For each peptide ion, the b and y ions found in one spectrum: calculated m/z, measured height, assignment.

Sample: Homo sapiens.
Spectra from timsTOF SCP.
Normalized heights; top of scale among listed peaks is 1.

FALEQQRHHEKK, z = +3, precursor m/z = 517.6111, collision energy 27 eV
m/z=610.318; ab=0.882; assignment=y9^2
m/z=666.860; ab=0.693; assignment=y10^2
m/z=678.368; ab=0.425; assignment=y5
m/z=702.379; ab=1.000; assignment=y11^2
m/z=702.860; ab=0.827; assignment=b11^2
m/z=834.469; ab=0.071; assignment=y6
m/z=1010.517; ab=0.394; assignment=b8

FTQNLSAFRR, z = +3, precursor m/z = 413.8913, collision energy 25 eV
m/z=375.224; ab=0.647; assignment=y6^2
m/z=432.246; ab=1.000; assignment=y7^2
m/z=496.275; ab=0.917; assignment=y8^2
m/z=533.277; ab=0.894; assignment=b9^2
m/z=546.799; ab=0.818; assignment=y9^2
m/z=549.326; ab=0.583; assignment=y4
m/z=636.358; ab=0.500; assignment=y5
m/z=691.341; ab=0.471; assignment=b6
m/z=749.442; ab=0.529; assignment=y6
m/z=863.485; ab=0.359; assignment=y7
m/z=909.446; ab=0.129; assignment=b8

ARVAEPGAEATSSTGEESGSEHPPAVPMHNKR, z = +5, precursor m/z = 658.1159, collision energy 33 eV
m/z=376.706; ab=0.310; assignment=b8^2
m/z=391.708; ab=0.759; assignment=y6^2
m/z=441.227; ab=0.663; assignment=b9^2
m/z=476.746; ab=0.685; assignment=b10^2
m/z=525.287; ab=0.524; assignment=y9^2
m/z=527.270; ab=0.246; assignment=b11^2
m/z=527.294; ab=0.658; assignment=b5
m/z=554.316; ab=0.107; assignment=y4
m/z=573.814; ab=0.674; assignment=y10^2
m/z=614.302; ab=0.246; assignment=b13^2
m/z=642.343; ab=0.476; assignment=y11^2
m/z=681.368; ab=0.957; assignment=b7
m/z=685.356; ab=0.326; assignment=y5
m/z=706.864; ab=0.283; assignment=y12^2
m/z=752.405; ab=1.000; assignment=b8
m/z=778.891; ab=0.727; assignment=y14^2
m/z=782.409; ab=0.310; assignment=y6
m/z=822.379; ab=0.567; assignment=b17^2
m/z=822.407; ab=0.417; assignment=y15^2
m/z=881.448; ab=0.374; assignment=b9
m/z=881.477; ab=0.305; assignment=y7
m/z=886.928; ab=0.877; assignment=y16^2
m/z=952.485; ab=0.562; assignment=b10
m/z=952.515; ab=0.144; assignment=y8
m/z=979.961; ab=0.481; assignment=y18^2
m/z=1030.484; ab=0.406; assignment=y19^2
m/z=1049.567; ab=0.257; assignment=y9
m/z=1074.000; ab=0.294; assignment=y20^2
m/z=1140.564; ab=0.134; assignment=b12
m/z=1227.596; ab=0.315; assignment=b13

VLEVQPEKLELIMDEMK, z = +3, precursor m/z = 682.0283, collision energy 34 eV
m/z=342.202; ab=0.879; assignment=b3
m/z=522.223; ab=1.000; assignment=y4
m/z=569.329; ab=0.639; assignment=b5
m/z=653.263; ab=0.574; assignment=y5
m/z=738.378; ab=0.667; assignment=y12^2
m/z=766.347; ab=0.750; assignment=y6
m/z=916.463; ab=0.667; assignment=y15^2
m/z=1036.604; ab=0.185; assignment=b9

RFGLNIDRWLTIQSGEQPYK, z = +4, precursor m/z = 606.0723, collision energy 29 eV
m/z=361.198; ab=0.887; assignment=b3
m/z=407.229; ab=0.863; assignment=y3
m/z=474.282; ab=0.831; assignment=b4
m/z=486.772; ab=0.476; assignment=b8^2
m/z=535.287; ab=1.000; assignment=y4
m/z=579.812; ab=0.943; assignment=b9^2
m/z=636.354; ab=0.444; assignment=b10^2
m/z=664.330; ab=0.355; assignment=y5
m/z=686.878; ab=0.992; assignment=b11^2
m/z=721.352; ab=0.911; assignment=y6
m/z=743.420; ab=0.702; assignment=b12^2
m/z=807.449; ab=0.629; assignment=b13^2
m/z=808.384; ab=0.427; assignment=y7
m/z=936.442; ab=0.597; assignment=y8
m/z=1150.574; ab=0.282; assignment=y10
m/z=1158.617; ab=0.460; assignment=b9

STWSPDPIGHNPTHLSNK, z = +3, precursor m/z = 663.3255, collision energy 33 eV
m/z=348.188; ab=0.469; assignment=y3
m/z=375.166; ab=0.459; assignment=b3
m/z=398.719; ab=0.230; assignment=y7^2
m/z=462.198; ab=0.518; assignment=b4
m/z=552.781; ab=0.541; assignment=y10^2
m/z=609.323; ab=0.320; assignment=y11^2
m/z=657.849; ab=1.000; assignment=y12^2
m/z=715.363; ab=0.194; assignment=y13^2
m/z=763.889; ab=0.644; assignment=y14^2
m/z=807.405; ab=0.293; assignment=y15^2
m/z=900.445; ab=0.374; assignment=y16^2
m/z=910.474; ab=0.401; assignment=y8

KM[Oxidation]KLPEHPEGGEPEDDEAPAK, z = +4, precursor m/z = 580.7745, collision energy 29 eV
m/z=276.138; ab=0.178; assignment=b2
m/z=315.203; ab=0.373; assignment=y3
m/z=315.658; ab=0.370; assignment=y6^2
m/z=386.240; ab=0.262; assignment=y4
m/z=404.233; ab=0.081; assignment=b3
m/z=486.219; ab=0.425; assignment=y9^2
m/z=515.282; ab=0.228; assignment=y5
m/z=517.317; ab=0.234; assignment=b4
m/z=553.787; ab=0.375; assignment=b9^2
m/z=582.298; ab=0.194; assignment=b10^2
m/z=610.808; ab=0.375; assignment=b11^2
m/z=630.309; ab=0.362; assignment=y6
m/z=675.330; ab=1.000; assignment=b12^2
m/z=723.856; ab=0.144; assignment=b13^2
m/z=745.336; ab=0.325; assignment=y7
m/z=788.377; ab=0.276; assignment=b14^2
m/z=874.379; ab=0.234; assignment=y8
m/z=880.471; ab=0.142; assignment=b7
m/z=903.404; ab=0.268; assignment=b16^2
m/z=967.925; ab=0.291; assignment=b17^2
m/z=971.432; ab=0.168; assignment=y9
m/z=1220.609; ab=0.024; assignment=b11

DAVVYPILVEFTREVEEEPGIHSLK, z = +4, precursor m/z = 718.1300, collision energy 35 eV
m/z=286.140; ab=1.000; assignment=b3
m/z=376.227; ab=0.851; assignment=y7^2
m/z=385.208; ab=0.667; assignment=b4
m/z=505.269; ab=0.506; assignment=y9^2
m/z=548.271; ab=0.440; assignment=b5
m/z=597.372; ab=0.881; assignment=y5
m/z=619.325; ab=0.494; assignment=y11^2
m/z=645.324; ab=0.286; assignment=b6
m/z=751.446; ab=0.875; assignment=y7
m/z=758.408; ab=0.440; assignment=b7
m/z=885.955; ab=0.458; assignment=y15^2
m/z=930.991; ab=0.447; assignment=b16^2
m/z=950.476; ab=0.601; assignment=y16^2
m/z=1000.010; ab=0.393; assignment=y17^2
m/z=1056.552; ab=0.512; assignment=y18^2
m/z=1113.094; ab=0.464; assignment=y19^2
m/z=1161.621; ab=0.530; assignment=y20^2
m/z=1193.612; ab=0.298; assignment=b21^2
m/z=1237.642; ab=0.244; assignment=y11

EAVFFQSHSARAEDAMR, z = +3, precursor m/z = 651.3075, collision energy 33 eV
m/z=300.155; ab=0.382; assignment=b3
m/z=377.197; ab=0.573; assignment=y3
m/z=460.224; ab=0.418; assignment=y8^2
m/z=594.292; ab=0.214; assignment=b5
m/z=615.786; ab=0.627; assignment=y11^2
m/z=621.266; ab=0.400; assignment=y5
m/z=679.815; ab=1.000; assignment=y12^2
m/z=692.303; ab=0.304; assignment=y6
m/z=730.849; ab=0.455; assignment=b13^2
m/z=753.349; ab=0.436; assignment=y13^2
m/z=826.884; ab=0.300; assignment=y14^2

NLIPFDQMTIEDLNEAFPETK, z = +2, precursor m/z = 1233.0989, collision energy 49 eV
m/z=228.134; ab=0.894; assignment=b2
m/z=341.218; ab=0.909; assignment=b3
m/z=474.256; ab=1.000; assignment=y4
m/z=585.340; ab=0.462; assignment=b5
m/z=621.324; ab=0.583; assignment=y5
m/z=692.361; ab=0.674; assignment=y6
m/z=700.366; ab=0.386; assignment=b6
m/z=821.404; ab=0.553; assignment=y7
m/z=828.425; ab=0.462; assignment=b7
m/z=959.466; ab=0.561; assignment=b8
m/z=1173.597; ab=0.341; assignment=b10
m/z=1292.600; ab=0.402; assignment=y11
m/z=1405.685; ab=0.379; assignment=y12
m/z=1644.794; ab=0.068; assignment=b14

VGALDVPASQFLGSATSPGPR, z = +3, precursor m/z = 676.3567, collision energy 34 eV
m/z=426.246; ab=0.732; assignment=y4
m/z=456.245; ab=0.438; assignment=b5
m/z=513.278; ab=1.000; assignment=y5
m/z=555.314; ab=0.803; assignment=b6
m/z=685.363; ab=0.429; assignment=y7
m/z=736.878; ab=0.723; assignment=y15^2
m/z=772.395; ab=0.759; assignment=y8
m/z=829.416; ab=0.768; assignment=y9
m/z=938.494; ab=0.750; assignment=b10
m/z=942.500; ab=0.652; assignment=y10

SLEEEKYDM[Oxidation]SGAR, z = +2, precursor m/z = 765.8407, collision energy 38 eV
m/z=303.178; ab=0.173; assignment=y3
m/z=330.166; ab=0.481; assignment=b3
m/z=390.210; ab=0.605; assignment=y4
m/z=459.209; ab=1.000; assignment=b4
m/z=537.245; ab=0.568; assignment=y5
m/z=588.251; ab=0.383; assignment=b5
m/z=652.272; ab=0.500; assignment=y6
m/z=716.346; ab=0.580; assignment=b6
m/z=815.335; ab=0.926; assignment=y7
m/z=879.409; ab=0.340; assignment=b7
m/z=943.430; ab=0.593; assignment=y8
m/z=994.436; ab=0.191; assignment=b8
m/z=1072.473; ab=0.519; assignment=y9
m/z=1201.515; ab=0.475; assignment=y10

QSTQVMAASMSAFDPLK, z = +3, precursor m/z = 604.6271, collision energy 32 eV
m/z=357.250; ab=0.750; assignment=y3
m/z=445.204; ab=1.000; assignment=b4
m/z=472.277; ab=0.644; assignment=y4
m/z=544.273; ab=0.674; assignment=b5
m/z=619.345; ab=0.303; assignment=y5
m/z=675.313; ab=0.508; assignment=b6
m/z=690.382; ab=0.288; assignment=y6
m/z=746.350; ab=0.871; assignment=b7
m/z=777.414; ab=0.424; assignment=y7
m/z=817.387; ab=0.530; assignment=b8
m/z=908.455; ab=0.288; assignment=y8
m/z=995.487; ab=0.530; assignment=y9
m/z=1137.561; ab=0.439; assignment=y11
m/z=1268.601; ab=0.318; assignment=y12

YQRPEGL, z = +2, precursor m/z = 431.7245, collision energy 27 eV
m/z=292.129; ab=0.327; assignment=b2
m/z=415.219; ab=0.410; assignment=y4
m/z=448.230; ab=0.390; assignment=b3
m/z=545.283; ab=0.383; assignment=b4
m/z=571.320; ab=0.757; assignment=y5
m/z=674.326; ab=0.371; assignment=b5
m/z=699.378; ab=1.000; assignment=y6
m/z=731.347; ab=0.518; assignment=b6